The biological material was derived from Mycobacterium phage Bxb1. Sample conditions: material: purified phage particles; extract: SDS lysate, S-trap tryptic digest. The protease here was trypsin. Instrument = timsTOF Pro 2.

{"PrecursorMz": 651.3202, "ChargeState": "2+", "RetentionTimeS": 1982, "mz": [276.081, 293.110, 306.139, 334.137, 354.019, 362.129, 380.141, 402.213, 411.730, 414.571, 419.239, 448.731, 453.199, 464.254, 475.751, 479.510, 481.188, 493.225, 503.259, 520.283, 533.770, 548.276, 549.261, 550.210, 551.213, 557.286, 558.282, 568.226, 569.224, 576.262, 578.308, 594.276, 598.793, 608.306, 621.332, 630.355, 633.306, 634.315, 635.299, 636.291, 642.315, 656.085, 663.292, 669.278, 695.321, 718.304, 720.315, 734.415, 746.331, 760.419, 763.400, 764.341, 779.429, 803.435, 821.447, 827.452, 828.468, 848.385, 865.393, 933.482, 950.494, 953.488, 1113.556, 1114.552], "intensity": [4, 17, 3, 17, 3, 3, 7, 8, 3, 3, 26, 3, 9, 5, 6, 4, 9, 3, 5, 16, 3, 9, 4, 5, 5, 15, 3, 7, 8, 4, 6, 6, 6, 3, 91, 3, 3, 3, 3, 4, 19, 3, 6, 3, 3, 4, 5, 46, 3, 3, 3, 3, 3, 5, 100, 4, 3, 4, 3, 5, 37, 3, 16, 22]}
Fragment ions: 419.239 [y3+]; 520.283 [y4+]; 621.332 [y5+]; 734.415 [y6+]; 821.447 [y7+]; 950.494 [y8+]; 475.751 [y8++]; 1113.556 [y9+]; 557.286 [y9++]; 481.188 [b4+]; 568.226 [b5+]; 402.213 [y3-NH3+]; 503.259 [y4-NH3+]; 803.435 [y7-H2O+]; 933.482 [y8-NH3+]; 548.276 [y9-H2O++]; 598.793 [y10-H2O++]; 334.137 [b3-H2O+]; 550.210 [b5-H2O+]; 663.292 [b6-H2O+]; 764.341 [b7-H2O+]; 865.393 [b8-H2O+]; 453.199 [a4+]; 642.315 [parent-H2O++]; 293.110 [internal YE]; 493.225 [internal YESL]; 1114.552 [y9+ M+1]
Call: STYESLTTPFR (99%)
Calculated monoisotopic mass: 1300.6299 Da
Mass error: -3.1 ppm
Bonds covered: 7 of 10
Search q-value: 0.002
From protein: Major capsid protein (14, Q9B0A7)
Organism: Mycobacterium phage
Precursor neutral mass: 1300.626 Da
Cleavage: one end was not made by the enzyme
Residues whose order the peaks leave open: S1-T2, P9-R11